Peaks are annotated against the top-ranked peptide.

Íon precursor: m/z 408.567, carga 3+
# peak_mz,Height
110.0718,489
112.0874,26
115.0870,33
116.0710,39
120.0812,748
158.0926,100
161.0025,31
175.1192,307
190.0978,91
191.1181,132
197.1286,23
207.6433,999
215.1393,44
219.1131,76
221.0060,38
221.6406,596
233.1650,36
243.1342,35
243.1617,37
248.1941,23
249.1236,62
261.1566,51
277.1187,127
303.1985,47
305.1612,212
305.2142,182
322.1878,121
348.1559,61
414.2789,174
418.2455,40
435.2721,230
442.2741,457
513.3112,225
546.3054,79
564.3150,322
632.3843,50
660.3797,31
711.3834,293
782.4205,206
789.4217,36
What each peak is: 175.1192: y1 | 322.1878: y2 | 435.2721: y3 | 564.3150: y4 | 711.3834: y5 | 782.4205: y6 | 442.2741: b1 | 221.6406: b1^2 | 513.3112: b2 | 660.3797: b3 | 789.4217: b4 | 158.0926: y1-NH3 | 305.1612: y2-NH3 | 418.2455: y3-NH3 | 546.3054: y4-H2O | 414.2789: a1 | 632.3843: a3 | 191.1181: AF-CO internal | 215.1393: EI-CO internal | 219.1131: AF internal | 243.1342: EI internal | 249.1236: FE-CO internal | 277.1187: FE internal | 348.1559: AFE internal | 110.0718: imm(H) | 112.0874: imm(R-NH3) | 120.0812: imm(F) | 305.2142: tag ion
Assignment: (+304.21)-HAFEIFR 99%
Order not shown by the fragments: none

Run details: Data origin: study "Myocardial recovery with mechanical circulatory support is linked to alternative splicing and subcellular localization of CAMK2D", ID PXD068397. Sample species: Homo sapiens. Heart tissue reduced/alkylated (TCEP, chloroacetamide), SP3 Lys-C/trypsin digestion, TiO2 then Fe-NTA phosphopeptide enrichment, TMTpro labelling, high-pH reversed-phase fractionation into 12 fractions, nanoLC C18 on Q Exactive HF-X, DDA top15 HCD. The protease here was trypsin. MS/MS acquired on Q Exactive HF-X. Charge deconvolution was applied to those fragments whose charge was readable.